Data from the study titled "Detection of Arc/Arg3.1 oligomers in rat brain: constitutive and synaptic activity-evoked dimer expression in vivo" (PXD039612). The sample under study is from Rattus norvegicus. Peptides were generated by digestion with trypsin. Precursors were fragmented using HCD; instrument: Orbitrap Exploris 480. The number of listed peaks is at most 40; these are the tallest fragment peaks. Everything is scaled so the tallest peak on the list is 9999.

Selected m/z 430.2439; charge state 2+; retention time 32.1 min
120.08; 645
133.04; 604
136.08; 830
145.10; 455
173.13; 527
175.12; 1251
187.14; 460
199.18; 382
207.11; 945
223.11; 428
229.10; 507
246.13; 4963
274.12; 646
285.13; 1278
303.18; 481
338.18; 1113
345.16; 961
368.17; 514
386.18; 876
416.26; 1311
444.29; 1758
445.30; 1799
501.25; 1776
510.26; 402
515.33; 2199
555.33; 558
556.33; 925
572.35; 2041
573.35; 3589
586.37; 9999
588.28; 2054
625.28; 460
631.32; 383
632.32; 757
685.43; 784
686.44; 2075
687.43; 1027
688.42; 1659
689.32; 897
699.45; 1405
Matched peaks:
| m/z | ion |
|---|---|
| 175.12 | y1 |
| 303.18 | y2 |
| 416.26 | y3 |
| 515.33 | y4 |
| 586.37 | y5 |
| 699.45 | y6 |
| 274.12 | b2 |
| 345.16 | b3 |
| 133.04 | a1 |
| 246.13 | a2 |
Matches:
1. C[+57.0215]LAVLQR (prob. 0.99)
PTMs: carbamidomethylation on C1
Chemical formula: C36H66N12O10S
Theoretical neutral mass: 858.4746 Da
Share of listed intensity explained: 43%
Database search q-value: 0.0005
Observed mass: 858.473 Da
Stretches of unproven order: none
Probably co-isolated: FHTITTSYYR (3+), giving b2 285.13, y2 338.18, b3 386.18, y3 501.25, y4 588.28, y5 689.32